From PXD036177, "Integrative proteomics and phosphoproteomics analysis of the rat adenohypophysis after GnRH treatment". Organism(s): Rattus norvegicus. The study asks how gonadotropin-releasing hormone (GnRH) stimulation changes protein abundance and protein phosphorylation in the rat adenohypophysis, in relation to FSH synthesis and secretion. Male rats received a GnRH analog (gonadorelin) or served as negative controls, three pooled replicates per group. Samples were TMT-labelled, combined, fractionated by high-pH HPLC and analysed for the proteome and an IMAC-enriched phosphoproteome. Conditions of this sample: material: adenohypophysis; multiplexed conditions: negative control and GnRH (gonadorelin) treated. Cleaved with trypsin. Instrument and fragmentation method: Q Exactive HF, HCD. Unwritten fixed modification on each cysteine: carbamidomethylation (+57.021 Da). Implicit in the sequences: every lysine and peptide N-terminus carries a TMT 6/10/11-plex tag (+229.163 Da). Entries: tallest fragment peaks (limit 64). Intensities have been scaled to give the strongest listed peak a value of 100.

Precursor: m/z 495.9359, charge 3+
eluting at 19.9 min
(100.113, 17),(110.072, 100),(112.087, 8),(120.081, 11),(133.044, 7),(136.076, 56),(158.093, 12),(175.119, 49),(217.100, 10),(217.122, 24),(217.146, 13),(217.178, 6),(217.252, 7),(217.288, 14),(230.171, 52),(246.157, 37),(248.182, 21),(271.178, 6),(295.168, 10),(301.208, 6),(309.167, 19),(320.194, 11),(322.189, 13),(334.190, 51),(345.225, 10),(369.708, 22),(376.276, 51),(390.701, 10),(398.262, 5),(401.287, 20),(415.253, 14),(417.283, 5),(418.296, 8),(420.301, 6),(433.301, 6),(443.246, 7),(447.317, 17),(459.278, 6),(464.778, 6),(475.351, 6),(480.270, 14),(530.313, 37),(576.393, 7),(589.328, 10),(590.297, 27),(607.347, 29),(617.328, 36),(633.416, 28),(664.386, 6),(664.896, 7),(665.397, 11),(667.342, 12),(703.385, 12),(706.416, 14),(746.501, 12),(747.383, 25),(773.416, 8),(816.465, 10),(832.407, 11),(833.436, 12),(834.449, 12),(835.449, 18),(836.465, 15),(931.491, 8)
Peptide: SYHYVCAK (0.99)
Modifications: only the fixed ones
Explained intensity: 36%
Bond coverage: 6 of 7
Peak labels: immonium H 110.072 | immonium Y 136.076 | intact tag 230.171 | y1 376.276 | b3 617.328 | y3 607.347 | b3²⁺ 309.167 | y2 447.317 | b2 480.270 | y4 706.416 | a3 589.328 | b4²⁺ 390.701 | immonium C(cam) 133.044
Probably co-isolated: AASAHAIGTVK, charge 3, m/z 495.31; its peaks: b3 459.278 | b4 530.313 | y3 576.393 | y4 633.416 | y5 746.501